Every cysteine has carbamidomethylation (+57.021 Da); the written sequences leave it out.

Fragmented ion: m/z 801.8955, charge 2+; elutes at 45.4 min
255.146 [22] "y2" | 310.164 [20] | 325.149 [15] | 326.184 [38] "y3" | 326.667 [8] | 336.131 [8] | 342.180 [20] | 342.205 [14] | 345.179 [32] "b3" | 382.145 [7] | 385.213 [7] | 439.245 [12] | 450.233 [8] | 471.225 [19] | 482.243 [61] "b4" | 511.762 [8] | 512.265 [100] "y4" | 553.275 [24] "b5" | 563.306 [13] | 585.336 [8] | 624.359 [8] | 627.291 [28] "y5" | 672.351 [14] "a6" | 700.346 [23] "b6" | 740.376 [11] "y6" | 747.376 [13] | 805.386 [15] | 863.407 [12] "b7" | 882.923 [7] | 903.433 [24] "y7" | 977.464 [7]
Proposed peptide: KSEHAFYLDWAVH
Conf.: high
Error: +8.6 ppm | Explained intensity: 64% | Cleavages seen: 9 of 12 | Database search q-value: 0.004

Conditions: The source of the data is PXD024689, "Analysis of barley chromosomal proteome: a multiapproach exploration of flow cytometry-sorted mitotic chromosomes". The sample material stems from Hordeum vulgare. Conditions of this sample: strain: Morex. Protease: trypsin. MS used: maXis.